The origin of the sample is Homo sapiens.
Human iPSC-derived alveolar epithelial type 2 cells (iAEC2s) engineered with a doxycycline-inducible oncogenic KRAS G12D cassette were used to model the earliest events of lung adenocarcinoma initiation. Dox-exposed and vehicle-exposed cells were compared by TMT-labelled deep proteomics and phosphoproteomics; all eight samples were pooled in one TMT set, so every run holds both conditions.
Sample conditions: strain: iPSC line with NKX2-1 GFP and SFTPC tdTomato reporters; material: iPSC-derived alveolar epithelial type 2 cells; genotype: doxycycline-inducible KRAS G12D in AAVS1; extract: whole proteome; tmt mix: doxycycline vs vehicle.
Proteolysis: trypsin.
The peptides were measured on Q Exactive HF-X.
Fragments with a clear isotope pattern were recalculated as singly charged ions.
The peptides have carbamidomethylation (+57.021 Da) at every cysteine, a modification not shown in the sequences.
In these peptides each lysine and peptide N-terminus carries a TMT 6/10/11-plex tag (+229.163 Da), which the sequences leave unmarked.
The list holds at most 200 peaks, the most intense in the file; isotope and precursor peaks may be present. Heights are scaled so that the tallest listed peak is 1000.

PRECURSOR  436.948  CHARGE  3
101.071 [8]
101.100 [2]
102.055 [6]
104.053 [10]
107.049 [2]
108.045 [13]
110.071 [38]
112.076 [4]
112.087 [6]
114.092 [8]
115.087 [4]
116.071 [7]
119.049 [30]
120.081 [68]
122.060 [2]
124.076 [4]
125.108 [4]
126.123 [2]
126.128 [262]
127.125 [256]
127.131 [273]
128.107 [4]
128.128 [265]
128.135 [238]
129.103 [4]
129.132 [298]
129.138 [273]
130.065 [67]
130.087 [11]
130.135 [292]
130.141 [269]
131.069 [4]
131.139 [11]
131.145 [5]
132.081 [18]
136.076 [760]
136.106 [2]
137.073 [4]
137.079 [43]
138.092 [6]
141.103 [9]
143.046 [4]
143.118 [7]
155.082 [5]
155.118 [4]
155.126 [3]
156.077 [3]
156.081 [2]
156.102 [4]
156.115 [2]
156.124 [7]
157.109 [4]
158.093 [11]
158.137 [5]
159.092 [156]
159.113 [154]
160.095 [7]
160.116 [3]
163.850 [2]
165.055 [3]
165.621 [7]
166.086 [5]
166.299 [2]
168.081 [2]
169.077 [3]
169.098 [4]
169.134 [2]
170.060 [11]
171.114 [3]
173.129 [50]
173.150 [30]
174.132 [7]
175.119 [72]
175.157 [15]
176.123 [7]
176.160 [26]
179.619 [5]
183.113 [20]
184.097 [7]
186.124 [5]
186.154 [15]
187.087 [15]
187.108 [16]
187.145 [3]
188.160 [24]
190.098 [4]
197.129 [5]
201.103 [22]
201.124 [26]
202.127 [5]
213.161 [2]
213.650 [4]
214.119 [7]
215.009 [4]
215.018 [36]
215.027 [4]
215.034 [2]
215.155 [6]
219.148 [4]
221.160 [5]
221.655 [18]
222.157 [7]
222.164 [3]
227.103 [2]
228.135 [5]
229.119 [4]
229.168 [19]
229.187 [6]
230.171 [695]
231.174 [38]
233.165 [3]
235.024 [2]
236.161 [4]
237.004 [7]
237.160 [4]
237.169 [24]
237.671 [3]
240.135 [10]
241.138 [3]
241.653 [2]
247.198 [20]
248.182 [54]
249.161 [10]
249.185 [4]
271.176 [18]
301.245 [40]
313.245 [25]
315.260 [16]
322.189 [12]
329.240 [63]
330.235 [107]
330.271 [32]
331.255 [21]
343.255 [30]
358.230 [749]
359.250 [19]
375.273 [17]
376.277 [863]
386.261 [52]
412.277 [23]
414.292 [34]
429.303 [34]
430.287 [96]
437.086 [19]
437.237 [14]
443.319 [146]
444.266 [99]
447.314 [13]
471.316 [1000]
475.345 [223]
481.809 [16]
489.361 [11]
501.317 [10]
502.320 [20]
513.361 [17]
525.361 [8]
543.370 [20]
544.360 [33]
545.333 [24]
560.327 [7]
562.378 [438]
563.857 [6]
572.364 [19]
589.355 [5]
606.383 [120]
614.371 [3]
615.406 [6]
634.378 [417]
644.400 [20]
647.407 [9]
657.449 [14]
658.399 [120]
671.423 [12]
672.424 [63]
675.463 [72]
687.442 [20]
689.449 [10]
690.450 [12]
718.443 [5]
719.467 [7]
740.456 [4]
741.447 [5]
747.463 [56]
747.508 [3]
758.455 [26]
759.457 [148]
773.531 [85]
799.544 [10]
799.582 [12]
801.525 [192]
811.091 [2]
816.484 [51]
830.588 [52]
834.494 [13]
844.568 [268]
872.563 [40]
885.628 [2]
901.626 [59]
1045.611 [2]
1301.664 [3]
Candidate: QLYLSVK 99%
Formula: C56[13C]8H107N11[15N]2O15; Calculated mass: 1307.8219 Da; Cleavages seen: 6 of 6; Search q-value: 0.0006; Taxon: Homo sapiens; Measured neutral mass: 1307.822 Da; Order not fixed by the main ion series: none
Peak annotations: {"101.071": "Q immonium", "126.123": "reporter", "126.128": "reporter", "127.125": "reporter", "127.131": "reporter", "128.128": "reporter", "128.135": "reporter", "129.132": "reporter", "129.138": "reporter", "130.135": "reporter", "130.141": "reporter", "131.139": "reporter", "131.145": "reporter", "136.076": "Y immonium", "137.079": "Y immonium isotope", "159.113": "int SV-CO", "160.116": "int SV-CO isotope", "169.098": "int SV-H2O", "173.129": "int LS-CO", "174.132": "int LS-CO isotope", "183.113": "int LS-H2O", "187.108": "int SV", "201.124": "int LS", "202.127": "int LS isotope", "230.171": "tag ion", "231.174": "tag ion isotope", "330.235": "a1", "358.230": "b1", "359.250": "y1-NH3", "376.277": "y1", "443.319": "a2", "471.316": "b2", "475.345": "y2", "562.378": "y3", "606.383": "a3", "634.378": "b3", "657.449": "y4-H2O", "675.463": "y4", "719.467": "a4", "747.463": "b4", "816.484": "b5-H2O", "834.494": "b5"}